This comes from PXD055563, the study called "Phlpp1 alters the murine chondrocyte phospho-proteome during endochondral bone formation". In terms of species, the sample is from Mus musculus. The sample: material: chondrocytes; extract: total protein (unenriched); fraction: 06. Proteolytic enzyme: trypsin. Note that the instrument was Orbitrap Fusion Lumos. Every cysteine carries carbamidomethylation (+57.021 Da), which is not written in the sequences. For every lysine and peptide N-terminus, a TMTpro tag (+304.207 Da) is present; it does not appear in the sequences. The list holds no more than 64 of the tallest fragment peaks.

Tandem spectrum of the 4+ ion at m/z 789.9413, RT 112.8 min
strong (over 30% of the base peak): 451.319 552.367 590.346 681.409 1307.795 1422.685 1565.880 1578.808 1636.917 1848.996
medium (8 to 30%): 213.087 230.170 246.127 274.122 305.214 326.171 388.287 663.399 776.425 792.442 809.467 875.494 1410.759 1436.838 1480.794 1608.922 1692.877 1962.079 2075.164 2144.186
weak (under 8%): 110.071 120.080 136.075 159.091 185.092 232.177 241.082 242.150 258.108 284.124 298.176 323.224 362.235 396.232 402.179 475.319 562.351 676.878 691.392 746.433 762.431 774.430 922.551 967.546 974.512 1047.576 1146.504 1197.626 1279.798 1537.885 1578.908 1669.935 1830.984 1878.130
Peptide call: GLDWVKEEAPDILCLQETK - 99%
Mods: only the fixed ones
Molecular formula: C123[13C]21H233N27[15N]6O42S
Bonds covered: 17 of 18
Residues the ladder does not order: P10-D11
Fragment ions: {"imm(W)": 159.09, "int PD-CO": 185.09, "int PD": 213.09, "int LQ": 242.15, "int LC-CO": 246.13, "int QE": 258.11, "int LC": 274.12, "int APD": 284.12, "whole tag": 305.21, "int PDI": 326.17, "b_1": 362.24, "y_4-H2O(2+)": 396.23, "int CLQ": 402.18, "y_1": 451.32, "b_2": 475.32, "y_2": 552.37, "a_3": 562.35, "b_3": 590.35, "y_3-H2O": 663.40, "y_3": 681.41, "int KEE": 691.39, "int KEEA": 762.43, "b_4": 776.43, "y_4-NH3": 792.44, "y_4": 809.47, "b_5": 875.49, "y_5": 922.55, "a_6": 1279.80, "b_6": 1307.80, "b_7": 1436.84, "a_8": 1537.89, "b_8": 1565.88, "a_9": 1608.92, "b_9": 1636.92, "b_11-H2O": 1830.98, "b_11": 1849.00, "b_12": 1962.08, "b_13": 2075.16}